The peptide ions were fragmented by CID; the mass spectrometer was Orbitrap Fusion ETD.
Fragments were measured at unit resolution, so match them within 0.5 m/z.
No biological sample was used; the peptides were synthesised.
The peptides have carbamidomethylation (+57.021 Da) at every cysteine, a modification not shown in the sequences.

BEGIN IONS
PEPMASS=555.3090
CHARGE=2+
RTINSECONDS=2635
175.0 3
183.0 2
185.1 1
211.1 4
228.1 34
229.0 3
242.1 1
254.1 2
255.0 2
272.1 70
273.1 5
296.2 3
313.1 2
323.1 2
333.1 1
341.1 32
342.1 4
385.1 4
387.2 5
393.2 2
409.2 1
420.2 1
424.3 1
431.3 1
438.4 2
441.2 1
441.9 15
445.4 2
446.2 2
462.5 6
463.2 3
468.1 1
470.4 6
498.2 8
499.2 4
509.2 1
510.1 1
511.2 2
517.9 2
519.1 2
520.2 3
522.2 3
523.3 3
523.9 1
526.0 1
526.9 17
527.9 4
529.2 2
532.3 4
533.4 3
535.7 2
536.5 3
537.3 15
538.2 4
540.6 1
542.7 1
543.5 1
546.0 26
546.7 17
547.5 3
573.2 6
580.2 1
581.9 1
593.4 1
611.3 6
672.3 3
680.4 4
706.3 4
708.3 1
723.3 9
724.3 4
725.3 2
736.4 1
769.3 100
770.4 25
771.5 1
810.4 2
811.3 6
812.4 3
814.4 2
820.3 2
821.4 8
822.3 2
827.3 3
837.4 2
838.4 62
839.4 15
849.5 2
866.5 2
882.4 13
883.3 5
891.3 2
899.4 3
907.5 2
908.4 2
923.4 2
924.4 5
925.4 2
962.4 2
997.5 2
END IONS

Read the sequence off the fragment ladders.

The neutral mass is 1108.603 Da for the 2+ precursor at m/z 555.3090.

In the y series, reading runs from the C-terminus and begins at water plus a proton (19.018):
y1 175.0: +156.0 = R
y2 272.1: +97.1 = P
y3 387.2: +115.1 = D
y4 573.2: +186.0 = W
y5 672.3: +99.1 = V
y6 769.3: +97.0 = P
y7 882.4: +113.1 = L/I
Step from the final y ion to the whole peptide (MH+): 227.2 = a gap that fits A + R, or K/Q + V, or L/I + N (order open)

Starting from a proton (1.007), the b series reads from the N-terminus:
b2 228.1: +227.1 = a gap that fits A + R, or K/Q + V, or L/I + N (order open)
b3 341.1: +113.0 = L/I
b5 537.3: +196.2 = a gap that fits P + V (order open)
b6 723.3: +186.0 = W
b7 838.4: +115.1 = D
Final b -> MH+ less water: 253.2 = a gap that fits P + R (order open)

So far the sequence reads [gap 227.1]LPVWDPR, with masses in place of the unread parts. I and L are not distinguished.

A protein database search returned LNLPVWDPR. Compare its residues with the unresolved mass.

LN accounts for the 227.1 gap (calc. 227.127).
Whole peptide: calculated 1108.603 Da, measured 1108.603.

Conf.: firm
Assigned peaks: 769.3 y6, 272.1 y2, 838.4 b7, 228.1 b2, 341.1 b3, 546.0 p-H2O^2, 770.4 y6 13C, 839.4 b7 13C, 441.9 y7^2, 537.3 b5, 882.4 y7, 723.3 b6, 821.4 b7-NH3, 573.2 y4, 883.3 y7 13C, 387.2 y3, 538.2 b5 13C, 385.1 y6^2, 706.3 b6-NH3, 211.1 b2-NH3, 724.3 b6 13C, 520.2 b5-NH3, 672.3 y5, 175.0 y1, 254.1 y2-H2O, 810.4 a7, 822.3 b7-NH3 13C, 907.5 a8